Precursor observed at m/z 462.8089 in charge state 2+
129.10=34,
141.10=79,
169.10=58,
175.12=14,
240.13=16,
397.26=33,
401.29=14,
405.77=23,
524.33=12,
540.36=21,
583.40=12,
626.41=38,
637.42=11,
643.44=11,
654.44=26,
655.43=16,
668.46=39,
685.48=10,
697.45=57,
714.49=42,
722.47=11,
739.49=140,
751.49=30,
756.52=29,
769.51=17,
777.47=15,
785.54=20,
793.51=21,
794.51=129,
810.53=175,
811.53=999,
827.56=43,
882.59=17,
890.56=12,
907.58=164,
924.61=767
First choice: PAAKRLRL, probability 0.99
Monoisotopic mass: 923.6029 Da
Precursor mass error: +0.4 ppm
Intensity explained: 47%
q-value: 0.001
From protein: General transcription factor IIF subunit 1 (GTF2F1, P35269)
Residues: 418-425
Neutral mass: 923.603 Da
Stretches of unproven order: K4-R5
Peak annotations: 141.10 a2, 169.10 b2, 240.13 b3, 397.26 b7^2+, 401.29 y3, 405.77 y7-NH3^2+, 524.33 b5, 540.36 y4-NH3, 637.42 b6, 668.46 y5-NH3, 685.48 y5, 739.49 y6-NH3, 756.52 y6, 810.53 y7-NH3, 827.56 y7, 924.61 precursor

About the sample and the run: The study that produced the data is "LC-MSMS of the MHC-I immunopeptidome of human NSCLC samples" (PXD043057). Sample from Homo sapiens. Conditions of this sample: material: lung tumor tissue; clinical group: non-small cell lung carcinoma; extract: MHC class I immunoprecipitation (W6/32), eluted peptides. Data were acquired on peptides that had not been treated with a protease. Mass spectrometer used: orbitrap.